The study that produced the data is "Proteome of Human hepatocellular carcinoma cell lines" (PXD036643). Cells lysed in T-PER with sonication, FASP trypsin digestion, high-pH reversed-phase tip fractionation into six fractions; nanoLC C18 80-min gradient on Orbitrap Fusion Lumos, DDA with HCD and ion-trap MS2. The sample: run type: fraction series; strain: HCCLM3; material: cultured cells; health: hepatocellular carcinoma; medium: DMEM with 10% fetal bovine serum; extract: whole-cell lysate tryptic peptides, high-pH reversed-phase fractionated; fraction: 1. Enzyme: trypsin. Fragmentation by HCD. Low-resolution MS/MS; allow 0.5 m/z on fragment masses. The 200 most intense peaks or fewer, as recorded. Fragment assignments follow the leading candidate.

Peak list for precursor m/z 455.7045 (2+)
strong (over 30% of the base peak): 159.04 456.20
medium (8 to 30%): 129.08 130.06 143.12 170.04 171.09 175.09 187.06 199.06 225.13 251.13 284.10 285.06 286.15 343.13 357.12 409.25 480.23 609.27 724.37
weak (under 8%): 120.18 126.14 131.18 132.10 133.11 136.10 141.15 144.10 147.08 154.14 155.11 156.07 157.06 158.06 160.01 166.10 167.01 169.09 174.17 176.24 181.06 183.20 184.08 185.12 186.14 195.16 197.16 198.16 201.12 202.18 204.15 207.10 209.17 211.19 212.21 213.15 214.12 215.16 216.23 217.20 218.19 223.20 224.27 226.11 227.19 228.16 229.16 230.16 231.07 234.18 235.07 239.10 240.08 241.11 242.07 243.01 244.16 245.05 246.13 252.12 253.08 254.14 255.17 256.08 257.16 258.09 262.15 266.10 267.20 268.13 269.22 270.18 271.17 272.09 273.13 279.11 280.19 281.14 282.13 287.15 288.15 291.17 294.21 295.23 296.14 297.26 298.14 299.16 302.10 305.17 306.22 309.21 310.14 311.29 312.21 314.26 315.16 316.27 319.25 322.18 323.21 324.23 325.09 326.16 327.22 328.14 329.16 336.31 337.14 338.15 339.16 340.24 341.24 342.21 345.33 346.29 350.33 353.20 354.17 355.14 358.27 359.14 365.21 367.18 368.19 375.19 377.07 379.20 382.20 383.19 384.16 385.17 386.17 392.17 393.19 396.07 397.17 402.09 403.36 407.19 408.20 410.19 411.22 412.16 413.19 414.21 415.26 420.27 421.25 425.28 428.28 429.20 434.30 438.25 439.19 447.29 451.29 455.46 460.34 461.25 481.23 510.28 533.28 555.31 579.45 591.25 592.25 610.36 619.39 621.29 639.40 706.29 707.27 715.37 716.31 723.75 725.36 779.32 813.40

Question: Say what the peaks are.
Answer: y1 +R (175.09), y2 +F (322.18), y3 +S (409.25), y4 +A (480.23), y5 +E (609.27), y6 +D (724.37), b2 +WD (302.10), y1-H2O (157.06), y3-NH3 (392.17), y6-H2O (706.29), b2-H2O (284.10), y4 isotope (481.23), y5 isotope (610.36), y6 isotope (725.36)

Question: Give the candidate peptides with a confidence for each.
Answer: WDEASFR
Certainty: firm